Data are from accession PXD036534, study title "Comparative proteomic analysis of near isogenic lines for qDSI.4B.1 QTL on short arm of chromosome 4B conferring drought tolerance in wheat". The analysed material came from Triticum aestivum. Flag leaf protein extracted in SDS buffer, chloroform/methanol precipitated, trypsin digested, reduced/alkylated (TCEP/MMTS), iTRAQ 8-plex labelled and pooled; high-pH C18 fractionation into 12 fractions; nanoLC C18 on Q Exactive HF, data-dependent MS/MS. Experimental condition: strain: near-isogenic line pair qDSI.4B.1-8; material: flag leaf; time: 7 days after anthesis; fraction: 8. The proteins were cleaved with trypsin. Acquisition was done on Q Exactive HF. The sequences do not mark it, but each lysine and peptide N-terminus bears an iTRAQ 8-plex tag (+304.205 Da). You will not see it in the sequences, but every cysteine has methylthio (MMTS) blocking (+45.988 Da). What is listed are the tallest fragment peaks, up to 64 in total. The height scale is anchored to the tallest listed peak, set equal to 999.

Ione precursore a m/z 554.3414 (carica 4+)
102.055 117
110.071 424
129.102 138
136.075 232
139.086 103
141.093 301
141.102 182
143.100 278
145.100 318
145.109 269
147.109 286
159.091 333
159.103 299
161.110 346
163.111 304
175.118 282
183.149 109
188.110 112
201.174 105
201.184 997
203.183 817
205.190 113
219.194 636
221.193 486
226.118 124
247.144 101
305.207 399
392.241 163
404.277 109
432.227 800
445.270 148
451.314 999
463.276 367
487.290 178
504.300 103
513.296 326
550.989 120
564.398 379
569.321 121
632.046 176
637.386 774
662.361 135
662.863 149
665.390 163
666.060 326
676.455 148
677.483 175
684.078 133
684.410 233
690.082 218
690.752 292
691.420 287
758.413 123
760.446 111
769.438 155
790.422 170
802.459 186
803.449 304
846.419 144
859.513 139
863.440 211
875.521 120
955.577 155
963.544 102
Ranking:
1. SAREDIKEILK | firm, 98%
Modified residues: only the fixed ones | Formula: C77[13C]21H172N25[15N]3O28 | Calculated mass: 2213.3511 Da | Share of listed intensity explained: 25% | Backbone bonds with an ion: 6 of 10 | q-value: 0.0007 | Precursor neutral mass: 2213.336 Da
Ions assigned: {"y1": 451.314, "y2": 564.398, "y3": 677.483, "y6^2": 676.455, "b1": 392.241, "b2": 463.276, "b5": 863.440, "b5^2": 432.227, "b8^2": 769.438, "b8^3": 513.296, "b9^3": 550.989, "b2-H2O": 445.270, "b5-NH3": 846.419, "E immonium": 102.055}